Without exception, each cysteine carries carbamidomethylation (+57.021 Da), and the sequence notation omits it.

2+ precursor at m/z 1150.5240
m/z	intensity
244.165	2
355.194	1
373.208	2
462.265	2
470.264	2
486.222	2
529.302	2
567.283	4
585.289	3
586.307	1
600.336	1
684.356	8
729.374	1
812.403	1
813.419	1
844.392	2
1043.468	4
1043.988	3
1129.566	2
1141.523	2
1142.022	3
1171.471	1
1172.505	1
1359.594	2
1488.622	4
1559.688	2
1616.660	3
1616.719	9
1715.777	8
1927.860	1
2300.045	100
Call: VDPSSVVGAEDDGEVDEAGVEPK (99%)
Modifications: none; Calculated mass: 2299.0339 Da; Mass error: -0.2 ppm; Cleavages seen: 13 of 22; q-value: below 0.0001; Precursor neutral mass: 2299.033 Da; Order not fixed by the main ion series: V1-D2, P3-S5, D11-V15, G19-V20, P22-K23
Interpreted peaks: 244.165 y(2), 355.194 y(3)-H2O, 373.208 y(3), 470.264 internal PSSVV, 486.222 b(5), 529.302 y(5), 567.283 b(6)-H2O, 585.289 b(6), 600.336 y(6), 684.356 b(7), 729.374 y(7), 812.403 b(9), 844.392 y(8), 1043.468 y(21)++, 1141.523 p-H2O++, 1142.022 p-NH3++, 1359.594 y(13), 1488.622 y(14), 1559.688 y(15), 1616.719 y(16), 1715.777 y(17), 1927.860 b(20), 2300.045 p

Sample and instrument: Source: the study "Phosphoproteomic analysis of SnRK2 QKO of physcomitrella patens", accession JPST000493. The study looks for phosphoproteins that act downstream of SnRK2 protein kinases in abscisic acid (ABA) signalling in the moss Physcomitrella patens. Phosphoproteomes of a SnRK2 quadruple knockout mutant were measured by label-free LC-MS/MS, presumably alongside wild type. Sample details: organism: Physcomitrella patens. The digesting enzyme was trypsin. The mass spectrometer used for acquisition was TripleTOF 5600.